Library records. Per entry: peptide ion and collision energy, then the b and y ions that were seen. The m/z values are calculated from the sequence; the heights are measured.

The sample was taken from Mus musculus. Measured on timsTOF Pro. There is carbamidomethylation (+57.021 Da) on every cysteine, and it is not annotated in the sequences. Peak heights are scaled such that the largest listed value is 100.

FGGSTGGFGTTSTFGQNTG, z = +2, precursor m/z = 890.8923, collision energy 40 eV
419.1885/74% "y4"
450.1983/61% "b5"
476.2100/74% "y5"
507.2198/70% "b6"
564.2413/12% "b7"
623.2784/15% "y6"
711.3097/54% "b8"
724.3260/100% "y7"
768.3311/88% "b9"
811.3581/86% "y8"
869.3788/55% "b10"
970.4265/73% "b11"

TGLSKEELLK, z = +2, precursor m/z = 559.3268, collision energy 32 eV
359.1925/19% "b4"
373.2809/42% "y3"
487.2875/35% "b5"
502.3235/19% "y4"
616.3301/48% "b6"
631.3661/30% "y5"
745.3727/55% "b7"
759.4611/35% "y6"
846.4931/100% "y7"
858.4567/35% "b8"
959.5771/48% "y8"
971.5408/30% "b9"
1016.5986/32% "y9"

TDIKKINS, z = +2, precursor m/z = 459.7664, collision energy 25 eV
330.1660/9% "b3"
461.2718/51% "y4"
586.3559/62% "b5"
589.3668/61% "y5"
699.4399/100% "b6"
702.4509/76% "y6"
813.4828/70% "b7"
817.4778/82% "y7"

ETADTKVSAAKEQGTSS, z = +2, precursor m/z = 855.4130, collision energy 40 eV
518.2093/62% "b5"
608.2522/88% "y6"
646.3043/26% "b6"
736.3472/75% "y7"
745.3727/31% "b7"
807.3843/60% "y8"
832.4047/11% "b8"
878.4214/59% "y9"
903.4418/90% "b9"
965.4534/100% "y10"
974.4789/34% "b10"
1064.5219/49% "y11"